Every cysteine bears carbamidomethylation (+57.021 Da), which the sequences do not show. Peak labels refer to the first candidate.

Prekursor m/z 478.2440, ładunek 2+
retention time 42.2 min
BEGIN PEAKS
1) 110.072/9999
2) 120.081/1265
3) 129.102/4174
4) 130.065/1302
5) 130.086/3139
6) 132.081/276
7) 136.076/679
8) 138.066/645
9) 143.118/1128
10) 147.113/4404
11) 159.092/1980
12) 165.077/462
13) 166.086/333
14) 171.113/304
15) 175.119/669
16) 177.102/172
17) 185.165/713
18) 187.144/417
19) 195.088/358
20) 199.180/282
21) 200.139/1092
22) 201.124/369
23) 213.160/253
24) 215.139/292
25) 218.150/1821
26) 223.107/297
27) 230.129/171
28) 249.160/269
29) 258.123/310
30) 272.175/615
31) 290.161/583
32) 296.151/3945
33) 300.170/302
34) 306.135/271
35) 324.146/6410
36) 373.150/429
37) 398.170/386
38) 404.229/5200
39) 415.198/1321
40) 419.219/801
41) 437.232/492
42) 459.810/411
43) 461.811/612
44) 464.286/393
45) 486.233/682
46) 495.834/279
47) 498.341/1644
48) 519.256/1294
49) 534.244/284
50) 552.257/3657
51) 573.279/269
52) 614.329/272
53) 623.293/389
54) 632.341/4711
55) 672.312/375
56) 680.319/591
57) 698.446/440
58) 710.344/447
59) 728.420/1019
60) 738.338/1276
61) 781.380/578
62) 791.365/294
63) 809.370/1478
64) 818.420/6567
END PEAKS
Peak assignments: 147.113: y1 +K; 218.150: y2 +A; 404.229: y3 +W; 519.256: y4 +D; 632.341: y5 +L; 818.420: y6 +W; 324.146: b2 +HW; 437.232: b3 +L; 552.257: b4 +D; 738.338: b5 +W; 809.370: b6 +A; 129.102: y1-H2O; 130.086: y1-NH3; 200.139: y2-H2O; 201.124: y2-NH3; 614.329: y5-H2O; 306.135: b2-H2O; 419.219: b3-H2O; 534.244: b4-H2O; 791.365: b6-H2O; 296.151: a2; 710.344: a5; 781.380: a6; 230.129: internal WA-CO; 258.123: internal WA; 272.175: internal WL-CO; 300.170: internal WL; 373.150: internal DWA; 415.198: internal WLD; 486.233: internal LDWA; 110.072: imm. H; 159.092: imm. W
Peptide call: HWLDWAK, 99%
Mods: none
Molecular formula: C47H62N12O10
Calculated monoisotopic mass: 954.4712 Da
Precursor mass error: +2.4 ppm
Protein: Solute carrier family 15 member 1 (SLC15A1, P46059)
Position in protein: 260-266
Protein's organism: Homo sapiens
Precursor neutral mass: 954.473 Da
Residues the ladder does not order: none

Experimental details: Species: Homo sapiens. The fragments were produced by HCD.